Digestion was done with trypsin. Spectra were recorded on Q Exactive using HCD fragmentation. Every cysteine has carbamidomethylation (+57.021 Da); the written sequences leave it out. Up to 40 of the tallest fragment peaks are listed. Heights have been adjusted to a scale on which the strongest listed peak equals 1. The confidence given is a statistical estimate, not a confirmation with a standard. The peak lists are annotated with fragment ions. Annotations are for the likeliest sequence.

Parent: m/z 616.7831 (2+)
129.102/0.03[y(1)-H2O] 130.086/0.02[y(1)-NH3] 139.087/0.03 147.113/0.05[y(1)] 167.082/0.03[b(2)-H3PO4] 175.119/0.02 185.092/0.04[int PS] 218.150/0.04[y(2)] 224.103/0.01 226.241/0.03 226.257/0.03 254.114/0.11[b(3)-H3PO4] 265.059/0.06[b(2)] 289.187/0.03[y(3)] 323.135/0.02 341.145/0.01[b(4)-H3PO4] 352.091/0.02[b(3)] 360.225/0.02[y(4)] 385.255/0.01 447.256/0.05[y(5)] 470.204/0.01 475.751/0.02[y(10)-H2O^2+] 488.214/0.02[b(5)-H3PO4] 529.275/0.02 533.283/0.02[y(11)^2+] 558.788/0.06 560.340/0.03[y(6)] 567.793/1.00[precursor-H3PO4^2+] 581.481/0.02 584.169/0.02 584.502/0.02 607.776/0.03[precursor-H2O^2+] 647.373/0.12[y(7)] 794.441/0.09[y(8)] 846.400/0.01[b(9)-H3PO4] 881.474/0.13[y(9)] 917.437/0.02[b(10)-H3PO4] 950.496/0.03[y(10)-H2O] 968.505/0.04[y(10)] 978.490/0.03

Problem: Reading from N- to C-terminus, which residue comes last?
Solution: Lysine (K)

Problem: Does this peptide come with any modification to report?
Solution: Yes. Modification list: phosphorylation on S1.

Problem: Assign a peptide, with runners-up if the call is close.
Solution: S(ph)PSSFSISAAAK
Estimated confidence: 99%

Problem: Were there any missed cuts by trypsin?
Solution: Missed cleavages: none.

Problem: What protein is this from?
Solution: Zinc-finger homeodomain protein 5 (ZHD5, Q9FRL5), residues 60 to 71.

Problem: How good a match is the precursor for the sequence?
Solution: m/z (calc) = 616.7816; error = +2.5 ppm.